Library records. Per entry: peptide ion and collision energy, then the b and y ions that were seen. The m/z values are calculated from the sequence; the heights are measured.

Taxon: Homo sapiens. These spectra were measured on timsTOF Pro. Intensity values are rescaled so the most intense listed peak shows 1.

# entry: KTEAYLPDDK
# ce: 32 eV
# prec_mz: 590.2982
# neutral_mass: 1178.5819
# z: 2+
m/e & I & Ion \\
262.140 & 0.67 & y2 \\
474.219 & 1.00 & y4 \\
706.377 & 0.54 & b6 \\
821.404 & 0.13 & y7 \\
918.457 & 0.49 & b8 \\
1033.484 & 0.23 & b9 \\
1051.494 & 0.14 & y9 \\

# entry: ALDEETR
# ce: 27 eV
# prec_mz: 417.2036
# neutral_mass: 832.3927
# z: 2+
m/e & I & Ion \\
276.167 & 0.27 & y2 \\
405.209 & 0.28 & y3 \\
534.252 & 0.44 & y4 \\
649.279 & 1.00 & y5 \\
762.363 & 0.10 & y6 \\

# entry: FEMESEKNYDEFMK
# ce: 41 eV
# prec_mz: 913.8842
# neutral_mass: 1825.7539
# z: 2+
m/e & I & Ion \\
277.118 & 0.78 & b2 \\
408.159 & 0.60 & b3 \\
425.222 & 0.60 & y3 \\
537.201 & 0.41 & b4 \\
554.264 & 0.89 & y4 \\
624.233 & 1.00 & b5 \\
669.291 & 0.62 & y5 \\
753.276 & 0.35 & b6 \\
832.355 & 0.53 & y6 \\
881.371 & 0.55 & b7 \\
946.398 & 0.46 & y7 \\
995.414 & 0.27 & b8 \\
1074.492 & 0.46 & y8 \\
1158.477 & 0.47 & b9 \\
1203.535 & 0.33 & y9 \\
1273.504 & 0.44 & b10 \\
1290.567 & 0.39 & y10 \\
1402.547 & 0.25 & b11 \\
1419.610 & 0.29 & y11 \\
1549.615 & 0.25 & b12 \\
1550.650 & 0.68 & y12 \\

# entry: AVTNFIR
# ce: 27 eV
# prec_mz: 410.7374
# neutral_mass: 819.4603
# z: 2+
m/e & I & Ion \\
386.203 & 0.67 & b4 \\
435.271 & 0.25 & y3 \\
533.272 & 0.24 & b5 \\
549.314 & 0.57 & y4 \\
650.362 & 1.00 & y5 \\
749.430 & 0.36 & y6 \\

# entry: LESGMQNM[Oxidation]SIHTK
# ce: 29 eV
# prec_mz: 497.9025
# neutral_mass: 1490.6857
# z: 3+
m/e & I & Ion \\
248.160 & 0.59 & y2 \\
330.166 & 0.93 & b3 \\
366.689 & 1.00 & y6++ \\
385.219 & 0.69 & y3 \\
498.303 & 0.56 & y4 \\
518.228 & 0.52 & b5 \\
585.336 & 0.43 & y5 \\
646.286 & 0.44 & b6 \\
732.371 & 0.80 & y6 \\
846.414 & 0.35 & y7 \\
974.472 & 0.35 & y8 \\
1105.513 & 0.25 & y9 \\